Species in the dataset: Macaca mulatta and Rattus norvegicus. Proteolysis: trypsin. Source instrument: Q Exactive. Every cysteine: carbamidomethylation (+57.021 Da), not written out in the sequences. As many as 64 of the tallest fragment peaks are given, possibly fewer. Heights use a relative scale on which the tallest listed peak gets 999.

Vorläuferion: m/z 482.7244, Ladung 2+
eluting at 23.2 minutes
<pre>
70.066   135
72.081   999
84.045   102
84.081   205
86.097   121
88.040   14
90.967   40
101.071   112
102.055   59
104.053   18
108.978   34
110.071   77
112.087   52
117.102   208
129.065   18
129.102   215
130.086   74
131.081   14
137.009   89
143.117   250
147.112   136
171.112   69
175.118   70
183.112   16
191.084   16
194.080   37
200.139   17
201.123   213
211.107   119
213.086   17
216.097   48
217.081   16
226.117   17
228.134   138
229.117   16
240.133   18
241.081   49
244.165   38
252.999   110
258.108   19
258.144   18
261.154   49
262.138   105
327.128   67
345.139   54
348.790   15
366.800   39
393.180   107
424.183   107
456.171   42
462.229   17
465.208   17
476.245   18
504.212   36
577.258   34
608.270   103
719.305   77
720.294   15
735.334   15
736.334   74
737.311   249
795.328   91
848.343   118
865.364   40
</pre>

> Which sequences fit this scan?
{"VQESQMDK": "high"}

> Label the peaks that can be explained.
72.081 is imm. V; 737.311 is y6; 129.102 is y1-H2O; 84.081 is imm. K-NH3; 228.134 is b2; 147.112 is y1; 211.107 is b2-NH3; 848.343 is y7-NH3; 101.071 is imm. Q; 393.180 is y3; 424.183 is y7-H2O²⁺; 262.138 is y2; 608.270 is y5; 84.045 is imm. E-H2O; 719.305 is y6-H2O; 130.086 is y1-NH3; 327.128 is int(QES-H2O); 102.055 is imm. E; 345.139 is int(QES); 216.097 is int(SQ); 865.364 is y7; 504.212 is y4-NH3; 258.108 is int(QE); 104.053 is imm. M; 200.139 is a2; 217.081 is int(ES); 88.040 is imm. D

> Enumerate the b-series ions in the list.
b2.